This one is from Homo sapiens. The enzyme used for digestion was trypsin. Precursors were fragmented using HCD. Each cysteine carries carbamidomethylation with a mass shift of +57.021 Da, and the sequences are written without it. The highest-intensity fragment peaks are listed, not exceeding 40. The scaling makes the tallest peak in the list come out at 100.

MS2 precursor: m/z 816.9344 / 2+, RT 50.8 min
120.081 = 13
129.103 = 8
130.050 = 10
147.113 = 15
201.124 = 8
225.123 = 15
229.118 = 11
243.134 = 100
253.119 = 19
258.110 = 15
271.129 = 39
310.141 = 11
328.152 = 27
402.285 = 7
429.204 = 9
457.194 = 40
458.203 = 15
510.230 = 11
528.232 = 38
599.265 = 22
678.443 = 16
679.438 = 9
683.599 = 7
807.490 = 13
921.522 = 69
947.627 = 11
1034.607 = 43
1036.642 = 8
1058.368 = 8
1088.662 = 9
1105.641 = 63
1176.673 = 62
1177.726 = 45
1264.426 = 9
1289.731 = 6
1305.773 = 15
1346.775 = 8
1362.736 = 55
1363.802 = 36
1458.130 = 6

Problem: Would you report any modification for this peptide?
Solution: Affirmative: acetylation on the N-terminus.

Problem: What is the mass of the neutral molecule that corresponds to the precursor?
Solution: The m/z less the proton mass (1.00728), all multiplied by 2, is 1631.854 Da.

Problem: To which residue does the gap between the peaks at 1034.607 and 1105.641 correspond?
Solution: gap=71.034; residue=alanine (A); residue mass=71.037

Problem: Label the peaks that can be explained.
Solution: [(243.134, "a2"), (921.522, "y7"), (1105.641, "y9"), (1176.673, "y10"), (1362.736, "y12"), (1034.607, "y8"), (457.194, "b4"), (271.129, "b2"), (528.232, "b5"), (328.152, "b3"), (599.265, "b6"), (253.119, "b2-H2O"), (678.443, "y5"), (258.110, "internal GEA"), (147.113, "y1"), (310.141, "b3-H2O"), (130.050, "a1"), (129.103, "y1-H2O"), (402.285, "y3")]

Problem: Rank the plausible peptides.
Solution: [+42.0106]-DLGEAALNEYLRVK
Certainty: very high, 99%

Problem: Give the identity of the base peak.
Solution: The peak at m/z 243.134 comes from a2, that is, the first 2 residues (DL), charge 1+, minus CO.

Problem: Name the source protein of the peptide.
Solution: Cytosolic 10-formyltetrahydrofolate dehydrogenase (ALDH1L1, O75891), residues 883 to 896.

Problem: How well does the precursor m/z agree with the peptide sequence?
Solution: m/z (calc) = 816.9332; error = +1.4 ppm.